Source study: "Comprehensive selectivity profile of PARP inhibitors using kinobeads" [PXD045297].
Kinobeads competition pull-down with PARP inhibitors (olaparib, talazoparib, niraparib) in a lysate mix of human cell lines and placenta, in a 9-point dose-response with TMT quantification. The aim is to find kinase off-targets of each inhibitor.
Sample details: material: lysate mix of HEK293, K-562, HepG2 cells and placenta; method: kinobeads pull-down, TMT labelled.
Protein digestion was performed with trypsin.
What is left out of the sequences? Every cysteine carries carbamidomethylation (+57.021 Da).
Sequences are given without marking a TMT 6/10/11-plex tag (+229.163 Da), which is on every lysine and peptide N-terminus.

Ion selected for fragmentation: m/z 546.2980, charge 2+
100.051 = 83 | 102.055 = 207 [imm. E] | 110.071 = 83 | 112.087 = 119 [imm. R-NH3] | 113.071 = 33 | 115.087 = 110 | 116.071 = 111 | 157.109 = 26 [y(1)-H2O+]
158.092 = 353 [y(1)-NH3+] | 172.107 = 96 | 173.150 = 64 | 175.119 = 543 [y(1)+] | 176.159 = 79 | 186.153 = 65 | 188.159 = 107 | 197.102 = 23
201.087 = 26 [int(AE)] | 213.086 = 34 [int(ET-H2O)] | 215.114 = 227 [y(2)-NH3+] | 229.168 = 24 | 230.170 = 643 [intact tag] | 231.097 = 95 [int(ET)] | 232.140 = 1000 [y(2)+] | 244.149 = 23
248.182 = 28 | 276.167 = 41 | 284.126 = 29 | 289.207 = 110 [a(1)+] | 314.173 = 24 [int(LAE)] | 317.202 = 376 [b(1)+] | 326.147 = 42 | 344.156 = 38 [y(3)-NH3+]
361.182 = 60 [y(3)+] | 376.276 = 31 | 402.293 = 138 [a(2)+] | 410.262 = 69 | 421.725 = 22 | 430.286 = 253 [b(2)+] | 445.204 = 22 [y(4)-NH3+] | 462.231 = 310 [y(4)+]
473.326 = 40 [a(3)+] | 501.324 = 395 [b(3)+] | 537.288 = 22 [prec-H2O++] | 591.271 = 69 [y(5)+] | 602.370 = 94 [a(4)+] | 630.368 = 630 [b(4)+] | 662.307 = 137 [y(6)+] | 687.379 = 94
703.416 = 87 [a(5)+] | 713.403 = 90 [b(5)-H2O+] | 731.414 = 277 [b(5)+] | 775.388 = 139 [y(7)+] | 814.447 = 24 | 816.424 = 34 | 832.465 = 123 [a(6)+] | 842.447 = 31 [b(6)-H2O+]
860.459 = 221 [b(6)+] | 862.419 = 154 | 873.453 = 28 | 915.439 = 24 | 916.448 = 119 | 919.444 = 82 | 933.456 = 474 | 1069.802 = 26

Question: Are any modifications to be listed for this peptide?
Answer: None to report.

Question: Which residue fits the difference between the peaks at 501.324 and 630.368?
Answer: The residue mass of glutamate (E) is 129.043, which matches the gap of 129.044.

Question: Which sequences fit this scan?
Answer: SLAETEGR
Probability correct: 99%
Competing matches: none

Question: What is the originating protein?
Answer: Keratin, type I cytoskeletal 10 (KRT10, P13645), residues 392 to 399.

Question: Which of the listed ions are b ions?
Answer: b1, b2, b3, b4, b5 and b6.